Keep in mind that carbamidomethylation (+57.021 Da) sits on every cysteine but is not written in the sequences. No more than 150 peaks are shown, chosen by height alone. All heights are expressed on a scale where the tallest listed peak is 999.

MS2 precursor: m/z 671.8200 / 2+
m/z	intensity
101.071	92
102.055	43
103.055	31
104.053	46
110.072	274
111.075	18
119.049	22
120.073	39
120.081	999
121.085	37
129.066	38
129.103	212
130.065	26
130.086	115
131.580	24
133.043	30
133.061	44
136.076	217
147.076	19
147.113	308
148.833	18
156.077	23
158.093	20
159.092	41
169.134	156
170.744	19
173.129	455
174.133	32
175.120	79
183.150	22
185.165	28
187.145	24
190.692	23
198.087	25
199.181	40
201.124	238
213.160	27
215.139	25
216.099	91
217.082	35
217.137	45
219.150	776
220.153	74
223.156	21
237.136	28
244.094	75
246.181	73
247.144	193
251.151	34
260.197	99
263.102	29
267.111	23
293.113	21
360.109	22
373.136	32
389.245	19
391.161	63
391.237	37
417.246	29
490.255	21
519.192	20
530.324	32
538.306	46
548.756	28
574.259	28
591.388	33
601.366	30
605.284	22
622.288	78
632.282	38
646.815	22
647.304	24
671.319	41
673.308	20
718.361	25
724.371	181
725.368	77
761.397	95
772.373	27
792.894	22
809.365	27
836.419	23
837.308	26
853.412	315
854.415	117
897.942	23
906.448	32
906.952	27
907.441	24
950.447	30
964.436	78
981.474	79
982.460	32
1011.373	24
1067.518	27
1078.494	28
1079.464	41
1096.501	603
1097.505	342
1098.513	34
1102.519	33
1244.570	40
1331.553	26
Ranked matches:
* VFN(+0.98)QEGEFMLK (prob. 85%)
* VFNQ(+0.98)EGEFMLK (prob. 15%)
Modifications: deamidation on N3 | Formula: C61H91N13O19S | Theoretical neutral mass: 1341.6275 Da | Intensity explained: 61% | Cleavages seen: 9 of 10 | Neutral mass: 1341.625 Da
Annotation, taking the likeliest candidate:
120.081 imm. F
219.150 a2
1096.501 y9
1097.505 y9 isotope
853.412 y7
147.113 y1
129.103 y1-H2O
247.144 b2
724.371 y6
854.415 y7 isotope
130.086 y1-NH3
260.197 y2
101.071 imm. Q
216.099 int(N(+0.98)Q-CO)
981.474 y8
622.288 y10^2
725.368 y6 isotope
244.094 int(N(+0.98)Q)
220.153 a2 isotope
391.161 int(FN(+0.98)Q)
538.306 y4
104.053 imm. M
102.055 imm. E
1079.464 y9-NH3
391.237 y3
121.085 imm. F isotope
1098.513 y9 2nd isotope
373.136 int(N(+0.98)QE)
263.102 int(FN(+0.98))
1078.494 y9-H2O
548.756 y9^2

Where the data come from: The sample analysed here came from Homo sapiens. Sample details: material: cell line. Peptides were generated by digestion with trypsin. Spectra were acquired by HCD fragmentation.